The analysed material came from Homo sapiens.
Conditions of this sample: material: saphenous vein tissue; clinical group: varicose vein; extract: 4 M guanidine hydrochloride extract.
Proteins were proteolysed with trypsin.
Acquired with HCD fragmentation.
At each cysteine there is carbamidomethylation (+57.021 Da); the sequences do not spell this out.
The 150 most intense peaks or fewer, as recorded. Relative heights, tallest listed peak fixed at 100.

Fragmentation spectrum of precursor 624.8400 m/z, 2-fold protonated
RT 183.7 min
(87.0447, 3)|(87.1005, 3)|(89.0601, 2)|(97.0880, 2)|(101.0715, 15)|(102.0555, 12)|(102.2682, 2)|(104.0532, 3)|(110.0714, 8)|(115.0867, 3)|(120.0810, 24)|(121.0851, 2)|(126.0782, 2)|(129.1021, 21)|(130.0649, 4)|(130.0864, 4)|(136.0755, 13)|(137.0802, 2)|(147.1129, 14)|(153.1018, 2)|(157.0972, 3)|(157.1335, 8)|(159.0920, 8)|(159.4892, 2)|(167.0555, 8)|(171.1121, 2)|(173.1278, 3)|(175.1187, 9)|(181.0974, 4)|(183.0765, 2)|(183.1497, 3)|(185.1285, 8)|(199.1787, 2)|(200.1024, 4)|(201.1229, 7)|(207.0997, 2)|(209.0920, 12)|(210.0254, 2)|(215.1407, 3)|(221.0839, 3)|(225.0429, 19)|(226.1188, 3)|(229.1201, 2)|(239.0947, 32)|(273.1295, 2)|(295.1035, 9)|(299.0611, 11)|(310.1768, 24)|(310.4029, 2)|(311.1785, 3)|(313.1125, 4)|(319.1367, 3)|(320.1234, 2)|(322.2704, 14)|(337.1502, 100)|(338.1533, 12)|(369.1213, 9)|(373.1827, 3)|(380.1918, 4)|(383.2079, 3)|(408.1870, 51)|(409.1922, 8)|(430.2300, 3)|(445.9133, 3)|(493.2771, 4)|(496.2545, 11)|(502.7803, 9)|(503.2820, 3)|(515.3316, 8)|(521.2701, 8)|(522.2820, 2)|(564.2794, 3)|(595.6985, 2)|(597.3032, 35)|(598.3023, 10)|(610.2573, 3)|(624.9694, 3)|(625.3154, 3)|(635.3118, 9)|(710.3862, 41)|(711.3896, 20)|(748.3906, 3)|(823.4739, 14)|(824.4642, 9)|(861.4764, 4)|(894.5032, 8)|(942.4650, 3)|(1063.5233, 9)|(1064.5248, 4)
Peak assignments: 147.1129 is y1 +K, 310.1768 is y2 +Y, 496.2545 is y3 +W, 597.3032 is y4 +T, 710.3862 is y5 +I, 823.4739 is y6 +I, 894.5032 is y7 +A, 129.1021 is y1-H2O, 130.0864 is y1-NH3, 502.7803 is y8-H2O²⁺, 209.0920 is b2-H2O, 337.1502 is b3-H2O, 408.1870 is b4-H2O, 521.2701 is b5-H2O, 102.0555 is a1, 157.1335 is AI-CO internal, 185.1285 is AI internal, 200.1024 is QA internal, 215.1407 is IT internal, 226.1188 is PQ internal, 564.2794 is ITWY internal, 101.0715 is imm Q, 136.0755 is imm Y, 159.0920 is imm W, 137.0802 is imm Y 13C, 311.1785 is y2 13C, 338.1533 is b3-H2O 13C, 409.1922 is b4-H2O 13C, 503.2820 is y8-H2O²⁺ 13C, 598.3023 is y4 13C, 711.3896 is y5 13C
Match: Q(deam)PQAIITWYK 45%; else QPQAIITWYK selected as M+1 40%
Protein: Basement membrane-specific heparan sulfate proteoglycan core protein (HSPG2, P98160); Protein positions: 2656-2665; Neutral mass: 1247.665 Da